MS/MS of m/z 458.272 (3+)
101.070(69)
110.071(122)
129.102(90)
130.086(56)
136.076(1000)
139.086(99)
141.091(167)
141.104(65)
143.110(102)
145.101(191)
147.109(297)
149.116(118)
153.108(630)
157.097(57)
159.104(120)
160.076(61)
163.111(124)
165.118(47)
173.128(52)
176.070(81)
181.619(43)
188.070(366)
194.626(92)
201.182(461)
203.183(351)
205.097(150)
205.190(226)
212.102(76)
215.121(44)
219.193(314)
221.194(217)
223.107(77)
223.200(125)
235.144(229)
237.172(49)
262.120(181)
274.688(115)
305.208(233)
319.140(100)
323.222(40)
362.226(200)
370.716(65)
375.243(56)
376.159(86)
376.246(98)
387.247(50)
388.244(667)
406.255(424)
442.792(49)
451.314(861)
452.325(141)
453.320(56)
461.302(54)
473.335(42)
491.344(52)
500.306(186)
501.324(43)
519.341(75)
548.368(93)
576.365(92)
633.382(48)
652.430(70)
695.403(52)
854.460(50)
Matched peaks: Imm-Y (136.076), tag ion (305.208), y4²⁺ (370.716), b1 (406.255), y1 (451.314), a2 (491.344), b2-H2O (501.324), b2 (519.341), a3 (548.368), b3 (576.365), b4 (633.382), y6 (854.460)
Match: (itraq8)-TLGGGS(-h2o)YK(itraq8) (85%)
Mods: an iTRAQ 8-plex tag on the N-terminus, dehydration on S6 and an iTRAQ 8-plex tag on K8 | Theoretical neutral mass: 1371.7972 Da | Share of listed intensity explained: 29% | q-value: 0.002

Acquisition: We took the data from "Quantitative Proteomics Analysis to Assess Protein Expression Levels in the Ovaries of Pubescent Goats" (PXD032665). This sample is of Capra hircus origin. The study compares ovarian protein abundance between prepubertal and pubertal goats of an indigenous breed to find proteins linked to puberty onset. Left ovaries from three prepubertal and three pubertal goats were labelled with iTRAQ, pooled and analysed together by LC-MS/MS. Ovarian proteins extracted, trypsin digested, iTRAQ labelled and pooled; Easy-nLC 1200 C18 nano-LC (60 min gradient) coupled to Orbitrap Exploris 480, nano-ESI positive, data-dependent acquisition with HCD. The sample: strain: Anhui white goat; material: ovary; itraq mix: prepubertal and pubertal ovaries. Digestion protease: trypsin.